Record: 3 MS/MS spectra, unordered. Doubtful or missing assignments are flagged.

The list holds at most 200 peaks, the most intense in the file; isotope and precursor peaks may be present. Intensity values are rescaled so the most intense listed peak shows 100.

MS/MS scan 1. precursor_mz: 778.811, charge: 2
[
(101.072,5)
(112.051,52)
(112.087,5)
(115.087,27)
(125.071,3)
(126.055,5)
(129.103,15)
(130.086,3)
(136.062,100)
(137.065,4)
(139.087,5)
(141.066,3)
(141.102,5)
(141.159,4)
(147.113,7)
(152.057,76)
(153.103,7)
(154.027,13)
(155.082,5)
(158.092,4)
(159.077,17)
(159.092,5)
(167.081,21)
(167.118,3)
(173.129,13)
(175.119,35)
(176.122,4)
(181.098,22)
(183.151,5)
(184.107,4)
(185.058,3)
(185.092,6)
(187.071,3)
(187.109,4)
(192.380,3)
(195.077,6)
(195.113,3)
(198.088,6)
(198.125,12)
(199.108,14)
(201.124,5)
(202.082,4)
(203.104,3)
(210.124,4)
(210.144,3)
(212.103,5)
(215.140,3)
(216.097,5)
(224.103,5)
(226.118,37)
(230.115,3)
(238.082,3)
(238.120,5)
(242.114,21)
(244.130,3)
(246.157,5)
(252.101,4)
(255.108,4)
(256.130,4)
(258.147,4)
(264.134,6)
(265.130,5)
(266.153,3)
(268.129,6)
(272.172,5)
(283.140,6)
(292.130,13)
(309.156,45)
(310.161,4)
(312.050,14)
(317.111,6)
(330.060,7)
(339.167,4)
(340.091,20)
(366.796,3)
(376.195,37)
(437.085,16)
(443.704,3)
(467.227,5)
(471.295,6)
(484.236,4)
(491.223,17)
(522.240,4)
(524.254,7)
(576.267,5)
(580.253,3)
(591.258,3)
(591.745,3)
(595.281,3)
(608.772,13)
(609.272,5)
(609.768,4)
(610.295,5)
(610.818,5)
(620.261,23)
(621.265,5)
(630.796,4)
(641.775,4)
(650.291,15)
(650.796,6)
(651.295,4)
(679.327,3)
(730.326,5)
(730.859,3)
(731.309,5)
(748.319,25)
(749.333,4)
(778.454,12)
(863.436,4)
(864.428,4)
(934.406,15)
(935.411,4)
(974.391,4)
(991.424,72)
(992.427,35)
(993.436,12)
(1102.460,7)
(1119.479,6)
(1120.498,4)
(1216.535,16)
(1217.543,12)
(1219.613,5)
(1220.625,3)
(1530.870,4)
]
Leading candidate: TGT[+79.9663]PQGWQEDSNR picked at isotope +1 (almost certain, 99%)
Calculated mass: 1554.6100 Da
Matched intensity: 37%
From protein: Rho guanyl nucleotide exchange factor (cdc24, Q7S4Y3)
Measured neutral mass: 1555.607 Da (M+1 peak)
Order not fixed by the main ion series: T1-G2, S11-N12
Matched peaks: {"991.424": "y8", "376.195": "y3", "175.119": "y1", "992.427": "y8 isotope", "748.319": "y6", "620.261": "y5", "242.114": "b3-H3PO4", "340.091": "b3", "159.077": "b2", "491.223": "y4", "1216.535": "y10", "650.291": "y11-H3PO4++", "934.406": "y7", "608.772": "y10++", "993.436": "y8 2nd isotope", "1217.543": "y10 isotope", "524.254": "b6-H3PO4", "1102.460": "y9-NH3", "650.796": "y11-H3PO4++ isotope", "283.140": "int PQG", "317.111": "int DSN", "1119.479": "y9", "621.265": "y5 isotope", "159.092": "imm(W)", "101.072": "imm(Q)", "112.087": "imm(R-NH3)", "609.272": "y10++ isotope", "467.227": "b5-H3PO4", "935.411": "y7 isotope", "609.768": "y10++ 2nd isotope", "974.391": "y8-NH3", "158.092": "y1-NH3", "339.167": "b4-H3PO4", "176.122": "y1 isotope", "651.295": "y11-H3PO4++ 2nd isotope", "141.066": "b2-H2O"}

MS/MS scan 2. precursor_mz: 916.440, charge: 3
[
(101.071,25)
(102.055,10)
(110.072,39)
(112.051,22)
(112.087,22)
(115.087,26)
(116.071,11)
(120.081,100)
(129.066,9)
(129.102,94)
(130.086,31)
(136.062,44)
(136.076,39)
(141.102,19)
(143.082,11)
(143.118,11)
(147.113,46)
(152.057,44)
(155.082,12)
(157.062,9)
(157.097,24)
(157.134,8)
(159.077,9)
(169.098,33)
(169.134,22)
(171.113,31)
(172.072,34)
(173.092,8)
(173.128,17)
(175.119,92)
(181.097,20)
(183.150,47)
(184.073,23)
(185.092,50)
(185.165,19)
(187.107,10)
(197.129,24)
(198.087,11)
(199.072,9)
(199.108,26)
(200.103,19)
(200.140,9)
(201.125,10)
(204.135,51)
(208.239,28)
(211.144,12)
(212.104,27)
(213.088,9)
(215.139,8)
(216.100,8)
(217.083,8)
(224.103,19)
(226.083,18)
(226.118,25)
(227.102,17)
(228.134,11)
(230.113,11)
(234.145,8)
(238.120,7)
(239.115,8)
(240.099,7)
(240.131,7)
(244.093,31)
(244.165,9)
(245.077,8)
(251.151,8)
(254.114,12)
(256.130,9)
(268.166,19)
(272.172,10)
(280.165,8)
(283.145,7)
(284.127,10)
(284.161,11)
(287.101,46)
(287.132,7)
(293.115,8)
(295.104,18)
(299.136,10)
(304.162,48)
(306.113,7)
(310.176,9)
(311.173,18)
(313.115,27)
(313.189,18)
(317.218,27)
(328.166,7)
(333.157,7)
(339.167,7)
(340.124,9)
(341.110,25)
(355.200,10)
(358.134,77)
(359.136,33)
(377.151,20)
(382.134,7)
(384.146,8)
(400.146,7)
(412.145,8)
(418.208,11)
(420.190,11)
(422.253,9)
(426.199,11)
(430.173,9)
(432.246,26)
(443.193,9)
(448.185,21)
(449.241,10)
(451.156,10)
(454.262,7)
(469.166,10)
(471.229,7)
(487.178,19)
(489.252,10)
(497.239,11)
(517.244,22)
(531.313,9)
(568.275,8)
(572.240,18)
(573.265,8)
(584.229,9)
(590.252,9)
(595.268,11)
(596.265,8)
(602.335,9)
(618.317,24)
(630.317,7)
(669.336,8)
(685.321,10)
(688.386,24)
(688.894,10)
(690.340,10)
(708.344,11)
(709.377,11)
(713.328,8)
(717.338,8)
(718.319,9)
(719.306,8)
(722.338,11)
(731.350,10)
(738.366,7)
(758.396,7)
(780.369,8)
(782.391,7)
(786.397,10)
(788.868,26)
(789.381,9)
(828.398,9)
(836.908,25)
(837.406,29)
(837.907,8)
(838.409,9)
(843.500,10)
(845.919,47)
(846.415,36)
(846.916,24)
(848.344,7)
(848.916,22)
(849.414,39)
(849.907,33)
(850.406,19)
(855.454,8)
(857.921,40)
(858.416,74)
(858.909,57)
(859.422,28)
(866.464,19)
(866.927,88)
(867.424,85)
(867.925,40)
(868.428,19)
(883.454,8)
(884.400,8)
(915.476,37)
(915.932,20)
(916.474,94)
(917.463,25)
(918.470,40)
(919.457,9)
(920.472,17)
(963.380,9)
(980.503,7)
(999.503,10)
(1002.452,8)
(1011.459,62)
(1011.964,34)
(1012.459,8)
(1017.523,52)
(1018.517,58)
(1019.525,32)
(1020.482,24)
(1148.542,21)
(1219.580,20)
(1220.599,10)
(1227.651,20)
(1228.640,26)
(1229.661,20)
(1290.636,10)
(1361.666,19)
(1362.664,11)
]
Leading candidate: AASM[+15.9949]APS[+79.9663]VAPTFSTTDTAVAQIVDIGK picked at isotope +2 (less likely, 25%); alternatively AASM[+15.9949]APSVAPTFSTT[+79.9663]DTAVAQIVDIGK picked at isotope +2 (less likely, 15%); alternatively AASM[+15.9949]APSVAPTFS[+79.9663]TTDTAVAQIVDIGK picked at isotope +2 (less likely, 15%); alternatively AASM[+15.9949]APSVAPTFSTTDT[+79.9663]AVAQIVDIGK picked at isotope +2 (less likely, 10%)
Same sequence; the site is what is uncertain.
Measured neutral mass: 2746.298 Da (M+2 peak)
Matched peaks (best match): {"120.081": "imm(F)", "129.102": "y1-H2O", "1017.523": "y20++", "204.135": "y2", "147.113": "y1", "130.086": "y1-NH3", "212.104": "b3-H2O", "317.218": "y3", "115.087": "a2", "432.246": "y4", "101.071": "imm(Q)", "448.185": "b5", "1229.661": "y12", "377.151": "b4", "143.082": "b2", "230.113": "b3", "420.190": "a5", "843.500": "y8", "187.107": "y2-NH3", "422.253": "y8++", "531.313": "y5", "430.173": "b5-H2O", "713.328": "b8-H3PO4"}

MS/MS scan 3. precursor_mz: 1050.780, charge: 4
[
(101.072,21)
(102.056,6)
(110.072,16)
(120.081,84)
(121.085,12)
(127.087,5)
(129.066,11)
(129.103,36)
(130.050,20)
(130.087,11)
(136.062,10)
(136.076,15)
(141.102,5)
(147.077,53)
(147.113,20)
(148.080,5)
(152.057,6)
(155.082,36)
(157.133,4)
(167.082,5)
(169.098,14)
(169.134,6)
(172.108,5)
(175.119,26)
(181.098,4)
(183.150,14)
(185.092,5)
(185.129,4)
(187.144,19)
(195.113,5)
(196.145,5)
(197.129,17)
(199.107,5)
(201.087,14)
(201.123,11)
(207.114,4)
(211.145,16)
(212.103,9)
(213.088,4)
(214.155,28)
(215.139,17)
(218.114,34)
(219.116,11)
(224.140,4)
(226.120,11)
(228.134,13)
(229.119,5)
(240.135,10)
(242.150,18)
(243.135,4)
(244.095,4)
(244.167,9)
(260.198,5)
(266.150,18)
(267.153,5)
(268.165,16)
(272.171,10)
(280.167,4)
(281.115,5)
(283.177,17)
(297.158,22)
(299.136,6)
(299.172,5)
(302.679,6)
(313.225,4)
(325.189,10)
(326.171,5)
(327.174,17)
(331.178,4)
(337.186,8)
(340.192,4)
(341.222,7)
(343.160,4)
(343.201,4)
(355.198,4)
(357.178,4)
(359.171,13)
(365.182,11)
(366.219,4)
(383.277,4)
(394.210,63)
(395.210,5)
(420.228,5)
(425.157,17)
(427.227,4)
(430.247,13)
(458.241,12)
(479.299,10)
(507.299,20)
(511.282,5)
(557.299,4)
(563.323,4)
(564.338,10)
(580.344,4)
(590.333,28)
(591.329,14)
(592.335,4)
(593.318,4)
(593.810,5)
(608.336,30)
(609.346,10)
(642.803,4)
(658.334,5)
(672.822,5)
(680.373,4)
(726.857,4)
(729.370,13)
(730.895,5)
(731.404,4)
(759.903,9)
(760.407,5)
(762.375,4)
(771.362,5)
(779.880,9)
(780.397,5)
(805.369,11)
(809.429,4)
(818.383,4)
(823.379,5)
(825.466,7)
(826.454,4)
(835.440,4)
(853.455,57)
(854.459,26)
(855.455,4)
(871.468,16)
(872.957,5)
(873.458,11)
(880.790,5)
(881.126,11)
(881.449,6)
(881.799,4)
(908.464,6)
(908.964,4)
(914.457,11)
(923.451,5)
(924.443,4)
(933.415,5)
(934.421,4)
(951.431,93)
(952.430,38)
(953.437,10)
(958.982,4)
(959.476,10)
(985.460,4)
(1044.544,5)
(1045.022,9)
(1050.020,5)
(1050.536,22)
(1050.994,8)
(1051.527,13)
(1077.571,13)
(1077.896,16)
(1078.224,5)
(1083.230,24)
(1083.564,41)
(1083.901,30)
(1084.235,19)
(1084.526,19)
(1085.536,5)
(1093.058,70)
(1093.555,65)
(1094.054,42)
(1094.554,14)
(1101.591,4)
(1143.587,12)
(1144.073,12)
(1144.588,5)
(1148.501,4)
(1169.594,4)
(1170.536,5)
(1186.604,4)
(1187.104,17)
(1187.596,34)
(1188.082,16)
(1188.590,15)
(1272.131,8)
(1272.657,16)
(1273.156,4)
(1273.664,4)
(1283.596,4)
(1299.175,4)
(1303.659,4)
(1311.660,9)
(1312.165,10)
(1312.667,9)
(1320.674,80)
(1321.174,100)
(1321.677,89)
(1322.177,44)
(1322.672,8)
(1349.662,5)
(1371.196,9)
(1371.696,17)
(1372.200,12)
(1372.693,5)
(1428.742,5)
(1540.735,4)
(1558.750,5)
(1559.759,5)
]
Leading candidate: SRT[+79.9663]PSTLQPPAQLTPGLSTPGNTAPERPTSGLGLESFAQR picked at isotope +2 (about even, 50%); alternatively S[+79.9663]RTPSTLQPPAQLTPGLSTPGNTAPERPTSGLGLESFAQR picked at isotope +2 (less likely, 35%)
Same sequence; the site is what is uncertain.
From protein: FHF complex subunit HOOK-interacting protein C-terminal domain-containing protein (NCU08869, Q7S795)
Measured neutral mass: 4199.091 Da (M+2 peak)
Matched peaks (best match): {"1321.174": "y26++ isotope", "951.431": "b8", "1321.677": "y26++ 2nd isotope", "120.081": "imm(F)", "1320.674": "y26++", "1093.058": "y21++", "1093.555": "y21++ isotope", "394.210": "int QPPA", "853.455": "b8-H3PO4", "1322.177": "y26++ 3rd isotope", "1094.054": "y21++ 2nd isotope", "1083.564": "y32+++ isotope", "952.430": "b8 isotope", "1187.596": "y23++ isotope", "1083.901": "y32+++ 2nd isotope", "175.119": "y1", "854.459": "b8-H3PO4 isotope", "1083.230": "y32+++", "297.158": "int PAQ", "101.072": "imm(Q)", "1084.526": "b21++", "1084.235": "y32+++ 3rd isotope", "266.150": "int PPA", "1187.104": "y23++", "425.157": "b3", "1371.696": "y27++ isotope", "327.174": "b3-H3PO4", "268.165": "int PGL", "1094.554": "y21++ 3rd isotope", "729.370": "b13++", "1077.571": "y10", "228.134": "int GLG", "1143.587": "y22++", "1372.200": "y27++ 2nd isotope", "121.085": "imm(F) isotope", "914.457": "y27+++", "873.458": "y16++ isotope", "881.126": "y26+++ isotope", "805.369": "b7-H2O", "953.437": "b8 2nd isotope", "1312.165": "y26-H2O++ isotope", "325.189": "int TLQ-H2O", "959.476": "y18++ isotope", "1311.660": "y26-H2O++", "1371.196": "y27++", "1312.667": "y26-H2O++ 2nd isotope", "759.903": "y14++", "779.880": "b14++", "1272.131": "y25++", "908.464": "y17++", "102.056": "imm(E)", "1372.693": "y27++ 3rd isotope", "872.957": "y16++", "771.362": "b14-NH3++", "760.407": "y14++ isotope", "933.415": "b8-H2O", "1559.759": "b14 isotope", "267.153": "int PPA isotope", "730.895": "b14-H3PO4++", "823.379": "b7", "880.790": "y26+++", "1044.544": "y20++", "1558.750": "b14", "395.210": "int QPPA isotope", "672.822": "b12++", "427.227": "b8-H3PO4++", "355.198": "int PGLS", "855.455": "b8-H3PO4 2nd isotope", "343.160": "int STPG", "934.421": "b8-H2O isotope", "1540.735": "b14-H2O", "680.373": "b13-H3PO4++", "343.201": "int TLQ", "958.982": "y18++", "908.964": "y17++ isotope"}

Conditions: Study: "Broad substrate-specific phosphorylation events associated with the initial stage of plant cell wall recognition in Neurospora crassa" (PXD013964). This one is from Neurospora crassa. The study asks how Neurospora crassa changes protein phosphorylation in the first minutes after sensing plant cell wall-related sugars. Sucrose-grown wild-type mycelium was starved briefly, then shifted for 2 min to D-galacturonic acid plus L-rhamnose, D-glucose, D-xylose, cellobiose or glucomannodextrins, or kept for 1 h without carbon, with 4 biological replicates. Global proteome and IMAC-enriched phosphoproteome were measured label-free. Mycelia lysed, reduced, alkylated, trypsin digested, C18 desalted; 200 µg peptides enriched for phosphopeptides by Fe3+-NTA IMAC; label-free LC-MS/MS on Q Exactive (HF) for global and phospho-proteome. Digestion enzyme: trypsin.